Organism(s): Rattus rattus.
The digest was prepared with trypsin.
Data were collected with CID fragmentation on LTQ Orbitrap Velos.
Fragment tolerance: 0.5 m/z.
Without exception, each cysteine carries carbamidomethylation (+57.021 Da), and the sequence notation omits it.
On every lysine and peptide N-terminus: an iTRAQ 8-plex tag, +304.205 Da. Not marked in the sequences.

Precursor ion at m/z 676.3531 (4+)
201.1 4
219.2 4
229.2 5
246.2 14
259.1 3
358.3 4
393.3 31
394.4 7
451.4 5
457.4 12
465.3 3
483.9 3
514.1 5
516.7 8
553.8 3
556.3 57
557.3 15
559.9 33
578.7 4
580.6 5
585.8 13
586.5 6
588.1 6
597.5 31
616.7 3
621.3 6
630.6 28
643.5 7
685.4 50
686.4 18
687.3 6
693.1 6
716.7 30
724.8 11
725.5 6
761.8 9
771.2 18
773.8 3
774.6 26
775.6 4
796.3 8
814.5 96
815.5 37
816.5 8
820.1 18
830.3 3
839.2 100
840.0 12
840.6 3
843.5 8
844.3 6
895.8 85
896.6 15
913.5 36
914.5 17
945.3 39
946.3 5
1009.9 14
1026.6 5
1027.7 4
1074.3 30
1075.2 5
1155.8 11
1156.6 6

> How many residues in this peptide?
17 residues.

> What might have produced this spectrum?
  CSSVKYDVEIVEEYFAR	99%

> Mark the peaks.
229.2	y2-NH3
246.2	y2
393.3	y3
394.4	y3 13C
457.4	y7²⁺
465.3	b1
514.1	y8²⁺
556.3	y4
557.3	y4 13C
585.8	b5²⁺
621.3	b3-H2O
685.4	y5
686.4	y5 13C
774.6	b8²⁺
796.3	y6-H2O
814.5	y6
815.5	y6 13C
839.2	b9²⁺
895.8	b10²⁺
913.5	y7
914.5	y7 13C
945.3	b11²⁺
1009.9	b12²⁺
1026.6	y8
1027.7	y8 13C
1074.3	b13²⁺
1155.8	b14²⁺ or y9